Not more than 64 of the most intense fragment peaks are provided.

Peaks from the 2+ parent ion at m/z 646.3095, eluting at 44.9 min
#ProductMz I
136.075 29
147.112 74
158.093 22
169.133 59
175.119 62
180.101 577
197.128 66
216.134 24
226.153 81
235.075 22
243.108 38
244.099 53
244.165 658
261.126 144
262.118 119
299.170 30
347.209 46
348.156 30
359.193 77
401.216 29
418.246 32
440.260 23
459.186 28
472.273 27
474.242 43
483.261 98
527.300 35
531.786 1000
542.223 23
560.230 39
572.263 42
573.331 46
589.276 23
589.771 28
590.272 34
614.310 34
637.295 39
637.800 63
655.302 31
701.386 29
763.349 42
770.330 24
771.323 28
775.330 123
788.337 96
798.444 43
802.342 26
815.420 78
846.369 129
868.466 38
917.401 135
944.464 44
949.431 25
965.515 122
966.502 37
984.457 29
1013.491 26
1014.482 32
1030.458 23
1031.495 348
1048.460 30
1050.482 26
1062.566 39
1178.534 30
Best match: LM[+15.9949]SENQTIDPK (firm)
Modified residues: oxidation on M2 | Formula: C53H90N14O21S | Calculated mass: 1290.6126 Da | Share of listed intensity explained: 38% | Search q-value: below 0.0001 | Protein match: Leucine-rich PPR motif-containing protein, mitochondrial (Lrpprc, G3GV47) | Position in protein: 1202-1212 | Precursor neutral mass: 1290.604 Da
Interpreted peaks: {"147.112": "y1", "244.165": "y2", "359.193": "y3", "472.273": "y4", "573.331": "y5", "701.386": "y6", "815.420": "y7", "944.464": "y8", "1031.495": "y9", "1178.534": "y10", "589.771": "y10++", "261.126": "b2", "348.156": "b3", "1048.460": "b9", "226.153": "y2-H2O", "1013.491": "y9-H2O", "1014.482": "y9-NH3", "197.128": "b2-CH4SO", "459.186": "b4-H2O", "655.302": "b6-CH4SO", "802.342": "b7-H2O", "984.457": "b9-CH4SO", "1030.458": "b9-H2O", "614.310": "precursor-CH4SO++", "637.800": "precursor-NH3++", "590.272": "y10++ isotope"}
Probably co-isolated: FGGLAAGEDNGQR, charge 2, m/z 646.30; its peaks: y1 175.119, b3 262.118, y4 474.242, y7 775.330, y8 846.369, y9 917.401

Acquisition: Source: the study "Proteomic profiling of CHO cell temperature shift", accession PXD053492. Material from Cricetulus griseus was analysed. Recorded for this sample: strain: CHO-K1 (monoclonal antibody producing); material: cells; medium: SFM-II; treatment: temperature shift to 31 °C. For digestion, trypsin was used. Fragmentation was carried out by HCD, with Orbitrap Eclipse as the instrument.